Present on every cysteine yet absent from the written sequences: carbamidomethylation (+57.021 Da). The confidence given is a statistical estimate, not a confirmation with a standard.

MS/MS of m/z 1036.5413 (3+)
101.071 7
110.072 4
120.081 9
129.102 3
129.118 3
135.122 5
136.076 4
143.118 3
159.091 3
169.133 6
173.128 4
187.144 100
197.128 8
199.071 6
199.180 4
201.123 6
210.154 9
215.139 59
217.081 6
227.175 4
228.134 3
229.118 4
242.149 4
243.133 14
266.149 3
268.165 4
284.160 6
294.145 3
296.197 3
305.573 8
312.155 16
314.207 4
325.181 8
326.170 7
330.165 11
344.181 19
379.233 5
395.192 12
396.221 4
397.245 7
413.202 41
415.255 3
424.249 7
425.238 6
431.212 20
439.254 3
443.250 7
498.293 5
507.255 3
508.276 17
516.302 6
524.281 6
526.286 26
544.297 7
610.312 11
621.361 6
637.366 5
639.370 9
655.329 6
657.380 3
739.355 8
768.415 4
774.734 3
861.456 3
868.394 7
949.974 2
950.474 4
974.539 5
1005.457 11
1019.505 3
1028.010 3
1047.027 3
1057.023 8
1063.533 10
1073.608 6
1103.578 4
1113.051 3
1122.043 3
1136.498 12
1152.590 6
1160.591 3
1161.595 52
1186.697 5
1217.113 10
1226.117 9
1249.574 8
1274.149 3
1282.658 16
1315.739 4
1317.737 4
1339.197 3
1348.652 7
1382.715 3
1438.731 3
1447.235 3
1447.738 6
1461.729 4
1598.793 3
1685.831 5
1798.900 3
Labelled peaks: 210.154 y2+, 325.181 y3+, 424.249 y4+, 610.312 y6+, 739.355 y7+, 868.394 y8+, 1005.457 y9+, 1136.498 y10+, 1249.574 y11+, 1348.652 y12+, 1461.729 y13+, 1598.793 y14+, 1685.831 y15+, 1798.900 y16+, 1028.010 y18++, 1063.533 y19++, 1161.595 y21++, 1226.117 y22++, 1282.658 y23++, 1339.197 y24++, 1382.715 y25++, 1447.235 y26++, 215.139 b2+, 344.181 b3+, 431.212 b4+, 544.297 b5+, 657.380 b6+, 135.122 y1-H2O+, 1019.505 y18-NH3++, 1152.590 y21-H2O++, 1217.113 y22-H2O++, 1274.149 y23-NH3++, 1438.731 y26-NH3++, 197.128 b2-H2O+, 326.170 b3-H2O+, 413.202 b4-H2O+, 526.286 b5-H2O+, 639.370 b6-H2O+, 768.415 b7-H2O+, 187.144 a2+, 516.302 a5+, 173.128 internal-SI-CO, 199.071 internal-ES-H2O, 199.180 internal-IL-CO, 201.123 internal-SI, 217.081 internal-ES, 227.175 internal-IL, 229.118 internal-EV, 242.149 internal-QI, 243.133 internal-IE, 268.165 internal-PVA, 296.197 internal-SIL-H2O, 312.155 internal-IES-H2O, 314.207 internal-SIL, 330.165 internal-IES, 396.221 internal-PVAQ, 439.254 internal-LEPV, 443.250 internal-IESI, 524.281 internal-PVAQQ, 637.366 internal-PVAQQI, 101.071 immonium Q, 110.072 immonium H, 1447.738 y26++ M+1
Interpretation: TIESILEPVAQQISHLVIMHEEGEVDGK(+6.02) (near certain, 99%)
Elemental formula: C129[13C]6H221N35O46S; Mass error: +2.2 ppm; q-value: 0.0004; Source protein: Vinculin (Vcl, Q64727); Position in protein: 8-35; Organism: Mus musculus; Order not fixed by the main ion series: T1-I2, P8-V9, G23-E24, G27-K28

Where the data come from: Species: Mus musculus. Experimental condition: treatment: pulsed SILAC heavy lysine diet. Digested with trypsin. Fragmented by HCD.